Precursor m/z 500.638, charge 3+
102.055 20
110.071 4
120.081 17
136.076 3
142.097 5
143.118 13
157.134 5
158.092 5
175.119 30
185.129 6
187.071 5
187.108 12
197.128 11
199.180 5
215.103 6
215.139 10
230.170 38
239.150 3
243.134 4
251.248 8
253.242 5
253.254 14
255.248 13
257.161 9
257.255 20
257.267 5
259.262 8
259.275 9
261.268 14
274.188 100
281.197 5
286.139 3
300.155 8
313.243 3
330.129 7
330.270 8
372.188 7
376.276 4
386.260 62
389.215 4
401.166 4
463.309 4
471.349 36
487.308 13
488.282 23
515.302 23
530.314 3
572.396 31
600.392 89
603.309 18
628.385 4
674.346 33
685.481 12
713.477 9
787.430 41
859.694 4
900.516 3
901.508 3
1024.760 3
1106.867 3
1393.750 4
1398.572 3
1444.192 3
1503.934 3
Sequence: IK(tmt)EILADVDVR (prob. 99%)
PTMs: a TMT 6/10/11-plex tag on K2
Chemical formula: C64[13C]4H119N16[15N]O20
Theoretical neutral mass: 1498.8922 Da
Matched intensity: 66%
Bond coverage: 9 of 10
Protein: Protein phosphatase 1B (MGAL_10B087211, A0A8B6FGQ8)
Position in protein: 323-333
Species: Mytilus galloprovincialis
Fragment annotation: 102.055 is immonium E, 157.134 is int LA-CO, 158.092 is y1-NH3, 175.119 is y1, 185.129 is int LA, 187.071 is int AD, 187.108 is int DV-CO, 215.103 is int DV, 215.139 is int EI-CO, 230.170 is tag ion, 243.134 is int EI, 257.161 is y2-NH3, 274.188 is y2, 286.139 is int ADV, 300.155 is int LAD, 330.129 is int DVD, 372.188 is y3-NH3, 389.215 is y3, 401.166 is int ADVD, 471.349 is b2, 487.308 is int K(tmt)E, 488.282 is y4, 572.396 is a3, 600.392 is b3, 603.309 is y5, 674.346 is y6, 685.481 is a4, 713.477 is b4, 787.430 is y7, 900.516 is y8

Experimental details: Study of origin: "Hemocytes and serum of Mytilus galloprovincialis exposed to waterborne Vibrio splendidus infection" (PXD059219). The material is from Mytilus galloprovincialis. Sample conditions: run type: fraction series; material: hemocytes; tmt mix: 5 control and 5 Vibrio splendidus infected pools; fraction: high pH fraction 4. Cleaved with trypsin. Spectra were acquired on LTQ Orbitrap Elite.